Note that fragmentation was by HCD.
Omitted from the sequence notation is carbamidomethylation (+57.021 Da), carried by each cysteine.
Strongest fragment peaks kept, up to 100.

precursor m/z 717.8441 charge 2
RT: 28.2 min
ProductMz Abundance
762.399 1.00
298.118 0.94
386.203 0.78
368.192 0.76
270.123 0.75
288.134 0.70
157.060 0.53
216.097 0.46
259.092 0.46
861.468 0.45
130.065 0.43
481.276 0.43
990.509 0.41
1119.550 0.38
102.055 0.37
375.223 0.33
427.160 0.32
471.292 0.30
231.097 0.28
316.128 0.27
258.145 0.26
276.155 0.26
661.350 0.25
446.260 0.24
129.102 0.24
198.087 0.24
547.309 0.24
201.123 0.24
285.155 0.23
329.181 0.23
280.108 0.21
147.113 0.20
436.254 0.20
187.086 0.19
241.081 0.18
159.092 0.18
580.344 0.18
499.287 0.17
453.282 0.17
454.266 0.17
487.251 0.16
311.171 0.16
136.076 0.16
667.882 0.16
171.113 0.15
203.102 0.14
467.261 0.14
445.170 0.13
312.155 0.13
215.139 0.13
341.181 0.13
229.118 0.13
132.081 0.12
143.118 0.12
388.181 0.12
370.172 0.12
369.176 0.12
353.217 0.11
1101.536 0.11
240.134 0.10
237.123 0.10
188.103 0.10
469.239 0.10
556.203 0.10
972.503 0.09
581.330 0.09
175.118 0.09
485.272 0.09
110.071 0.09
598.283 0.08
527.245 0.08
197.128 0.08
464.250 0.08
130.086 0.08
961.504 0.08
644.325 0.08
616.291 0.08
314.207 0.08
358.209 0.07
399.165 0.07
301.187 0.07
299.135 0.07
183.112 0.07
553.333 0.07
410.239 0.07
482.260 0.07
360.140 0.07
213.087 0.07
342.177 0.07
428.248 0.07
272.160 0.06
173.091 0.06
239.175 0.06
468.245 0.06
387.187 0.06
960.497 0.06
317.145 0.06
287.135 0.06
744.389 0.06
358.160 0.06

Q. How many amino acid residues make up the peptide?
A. 12 residues long.

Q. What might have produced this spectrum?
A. EWEEVTNTAVEK (confident, 99%)

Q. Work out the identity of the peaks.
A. 102.06 a1, 129.10 y1-H2O, 130.09 y1-NH3, 147.11 y1, 159.09 Imm-W, 258.15 y2-H2O, 272.16 int. TAV, 276.16 y2, 287.14 int. NTA, 288.13 a2, 298.12 b2-H2O, 299.14 int. TNT-H2O, 316.13 b2, 317.15 int. TNT, 358.16 int. EEV, 375.22 y3, 386.20 int. NTAV, 388.18 int. TNTA, 427.16 b3-H2O, 428.25 y4-H2O, 445.17 b3, 446.26 y4, 547.31 y5, 556.20 b4-H2O, 644.33 y6-NH3, 661.35 y6, 744.39 y7-H2O, 762.40 y7, 861.47 y8, 972.50 y9-H2O, 990.51 y9, 1101.54 y10-H2O, 1119.55 y10

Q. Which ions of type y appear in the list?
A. y1, y2, y3, y4, y5, y6, y7, y8, y9 and y10.

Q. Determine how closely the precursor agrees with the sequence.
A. Theoretical m/z 717.8410; mass error +4.3 ppm.

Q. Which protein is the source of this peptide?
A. Titin (TTN, Q8WZ42), residues 16472 to 16483.

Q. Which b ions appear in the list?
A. b2 and b3.